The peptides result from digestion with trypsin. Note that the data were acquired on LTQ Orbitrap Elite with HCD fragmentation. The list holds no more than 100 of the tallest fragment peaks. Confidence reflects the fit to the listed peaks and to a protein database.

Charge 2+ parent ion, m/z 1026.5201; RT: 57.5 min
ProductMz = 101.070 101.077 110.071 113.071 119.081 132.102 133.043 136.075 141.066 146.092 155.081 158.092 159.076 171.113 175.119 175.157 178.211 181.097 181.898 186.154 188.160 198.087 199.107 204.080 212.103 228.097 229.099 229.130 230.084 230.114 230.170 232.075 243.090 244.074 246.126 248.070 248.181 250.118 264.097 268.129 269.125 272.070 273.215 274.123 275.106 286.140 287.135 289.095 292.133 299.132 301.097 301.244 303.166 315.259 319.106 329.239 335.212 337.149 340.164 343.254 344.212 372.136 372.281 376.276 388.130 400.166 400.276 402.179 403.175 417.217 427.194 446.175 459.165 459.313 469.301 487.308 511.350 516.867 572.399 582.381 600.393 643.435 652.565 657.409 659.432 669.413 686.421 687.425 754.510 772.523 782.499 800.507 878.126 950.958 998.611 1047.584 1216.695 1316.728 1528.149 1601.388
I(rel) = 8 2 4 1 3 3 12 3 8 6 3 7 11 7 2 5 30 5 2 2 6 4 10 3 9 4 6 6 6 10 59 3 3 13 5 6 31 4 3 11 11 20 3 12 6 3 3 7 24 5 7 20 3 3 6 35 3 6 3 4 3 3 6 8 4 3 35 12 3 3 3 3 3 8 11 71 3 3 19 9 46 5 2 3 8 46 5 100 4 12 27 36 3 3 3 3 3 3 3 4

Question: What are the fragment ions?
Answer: immonium Q 101.07; y(1) 132.10; immonium C(cam) 133.04; int(AS-18) 141.07; int(AS) 159.08; int(PT-28) 171.11; int(PT-18) 181.10; int(PT) 199.11; int(C(+57.02)A-28) 204.08; int(TQ-18) 212.10; int(TQ) 230.11; tag ion 230.17; int(C(+57.02)A) 232.08; int(SC(+57.02)) 248.07; int(PTS-18) 268.13; int(GTQ-18) 269.13; y(2)-18 274.12; int(PTS) 286.14; int(GTQ) 287.14; int(QC(+57.02)) 289.10; y(2) 292.13; int(SC(+57.02)A-18) 301.10; a(1) 301.24; int(SC(+57.02)A) 319.11; b(1) 329.24; a(2) 372.28; b(2) 400.28; y(3)-18 402.18; a(3) 459.31; b(3)-18 469.30; b(3) 487.31; a(4) 572.40; b(4)-18 582.38; b(4) 600.39; a(5) 659.43; b(5)-18 669.41; b(5) 687.43; b(6)-18 782.50; b(6) 800.51; b(8) 998.61

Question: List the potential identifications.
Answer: (+229.16)-VASISLPTSC(+57.02)ASAGTQC(+57.02)L
How sure: 0.99

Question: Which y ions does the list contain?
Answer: y1 and y2.

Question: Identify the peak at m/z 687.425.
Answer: m/z 687.425 is due to b(5), that is, the first 5 residues (VASIS), charge 1+.